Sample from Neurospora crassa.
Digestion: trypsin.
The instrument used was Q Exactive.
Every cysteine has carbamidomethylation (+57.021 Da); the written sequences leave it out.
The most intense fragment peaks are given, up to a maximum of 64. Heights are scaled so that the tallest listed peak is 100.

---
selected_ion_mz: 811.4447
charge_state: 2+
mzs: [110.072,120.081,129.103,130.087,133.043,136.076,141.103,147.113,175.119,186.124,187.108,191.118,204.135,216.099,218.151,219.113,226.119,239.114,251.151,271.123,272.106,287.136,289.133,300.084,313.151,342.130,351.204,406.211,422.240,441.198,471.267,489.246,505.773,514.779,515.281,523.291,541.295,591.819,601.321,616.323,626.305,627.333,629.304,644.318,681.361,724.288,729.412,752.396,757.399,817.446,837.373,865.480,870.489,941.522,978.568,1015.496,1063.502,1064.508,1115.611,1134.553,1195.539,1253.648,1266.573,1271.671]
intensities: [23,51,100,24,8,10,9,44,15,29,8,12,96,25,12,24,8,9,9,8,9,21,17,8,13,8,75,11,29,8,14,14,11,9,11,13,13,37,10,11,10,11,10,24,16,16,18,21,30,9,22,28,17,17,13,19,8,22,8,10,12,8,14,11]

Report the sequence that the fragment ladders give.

A precursor at m/z 811.4447 with charge 2+ means a neutral mass of 1620.875 Da.

From a start of water plus a proton (19.018), the y ions read from the C-terminal end:
y1 147.113: +128.095 = K
y2 204.135: +57.022 = G
y3 351.204: +147.069 = F
y4 422.240: +71.036 = A
y5 523.291: +101.051 = T
y7 681.361: +158.070 = a gap, perhaps A + S, or G + T
y8 752.396: +71.035 = A
y9 865.480: +113.084 = L/I
y10 978.568: +113.088 = L/I
y11 1115.611: +137.043 = H
Beyond the last y ion, up to the whole peptide (MH+): 506.27 = residues not identified by this step

We read the b series from the N-terminus, starting from a proton (1.007):
b2 186.124: +185.117 = a gap, perhaps G + K
b4 406.211: +220.087 = a gap, perhaps G + Y
b6 644.318: +238.107 = a gap, perhaps H + T
b7 757.399: +113.081 = L/I
b8 870.489: +113.090 = L/I
b9 941.522: +71.033 = A
b ion 1271.671: +330.149 = residues not identified by this step
Remaining mass between the last b ion and MH+ - H2O: 332.20 = residues not identified by this step

From b 406.211, y 1115.611 and the neutral mass: 101.07 = T

So far the sequence reads (185.117 Da)(220.087 Da)THLLA(158.070 Da)TAFGK, with masses in place of the unread parts. L stands for leucine or isoleucine, which have the same mass.

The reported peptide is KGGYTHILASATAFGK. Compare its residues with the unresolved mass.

Gap 185.117 -> KG (185.116)
Gap 220.087 -> GY (220.085)
Gap 158.070 -> SA (158.069)
Peptide mass: 1620.862 Da (calculated).

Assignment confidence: probable, 90%
Peak labels:
| m/z | ion |
|---|---|
| 147.11 | y1 +K |
| 204.14 | y2 +G |
| 351.20 | y3 +F |
| 422.24 | y4 +A |
| 523.29 | y5 +T |
| 681.36 | y7 +SA |
| 752.40 | y8 +A |
| 865.48 | y9 +L |
| 978.57 | y10 +I |
| 1115.61 | y11 +H |
| 186.12 | b2 +KG |
| 406.21 | b4 +GY |
| 644.32 | b6 +TH |
| 757.40 | b7 +I |
| 870.49 | b8 +L |
| 941.52 | b9 +A |
| 471.27 | b9++ |
| 514.78 | b10++ +S |
| 1271.67 | b13 +ATA |
| 129.10 | y1-H2O |
| 130.09 | y1-NH3 |
| 187.11 | y2-NH3 |
| 226.12 | b3-NH3 |
| 489.25 | b5-H2O |
| 626.31 | b6-H2O |
| 505.77 | b10-H2O++ |
| 541.30 | b11-H2O++ |
| 591.82 | b12-H2O++ |
| 1253.65 | b13-H2O |
| 627.33 | b13-H2O++ |
| 616.32 | a6 |
| 191.12 | internal AF-CO |
| 219.11 | internal AF |
| 239.11 | internal TH |
| 251.15 | internal HI |
| 110.07 | immonium H |
| 120.08 | immonium F |
| 136.08 | immonium Y |